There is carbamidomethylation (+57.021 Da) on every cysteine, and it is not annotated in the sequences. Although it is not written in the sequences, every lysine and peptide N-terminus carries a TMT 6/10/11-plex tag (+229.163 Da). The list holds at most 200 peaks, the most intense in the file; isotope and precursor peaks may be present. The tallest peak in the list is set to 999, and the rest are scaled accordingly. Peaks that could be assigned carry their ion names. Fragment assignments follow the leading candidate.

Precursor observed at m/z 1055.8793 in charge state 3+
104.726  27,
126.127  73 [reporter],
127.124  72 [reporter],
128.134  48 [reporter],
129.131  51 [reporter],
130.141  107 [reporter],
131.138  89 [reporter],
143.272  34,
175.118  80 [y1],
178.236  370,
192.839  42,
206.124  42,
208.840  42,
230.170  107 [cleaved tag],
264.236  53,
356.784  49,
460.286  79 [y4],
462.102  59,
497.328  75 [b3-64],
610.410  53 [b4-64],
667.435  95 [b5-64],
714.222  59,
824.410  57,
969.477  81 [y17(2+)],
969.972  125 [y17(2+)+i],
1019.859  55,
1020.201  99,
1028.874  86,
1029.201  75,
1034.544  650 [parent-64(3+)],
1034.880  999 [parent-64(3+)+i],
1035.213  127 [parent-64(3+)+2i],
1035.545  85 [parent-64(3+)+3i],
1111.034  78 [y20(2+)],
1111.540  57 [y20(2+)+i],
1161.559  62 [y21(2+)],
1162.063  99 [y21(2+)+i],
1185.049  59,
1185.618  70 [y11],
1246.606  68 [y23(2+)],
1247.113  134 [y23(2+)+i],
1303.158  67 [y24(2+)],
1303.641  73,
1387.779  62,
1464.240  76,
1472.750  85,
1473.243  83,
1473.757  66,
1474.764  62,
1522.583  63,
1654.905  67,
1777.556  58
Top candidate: M[Oxidation]LALGITGPEGHELCRPEAVEAEATLR (fairly confident)
Modifications: oxidation on M1; Theoretical neutral mass: 3164.6161 Da; Precursor mass error: -0.0 ppm; Explained intensity: 66%; Backbone bonds with an ion: 8 of 26; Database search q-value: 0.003; Source protein: Amidohydrolase-related domain-containing protein (DPYS, A0ABI7YJM2); Location: 222-248; Organism: Felis catus; Order not fixed by the main ion series: M1-A3, G5-I6, G8-E10, G11-R16, P17-E23, A24-L26

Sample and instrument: This sample is of Felis catus origin. Experimental condition: material: kidney cortex. Protein cleavage by trypsin. Instrument used: Orbitrap Fusion Lumos.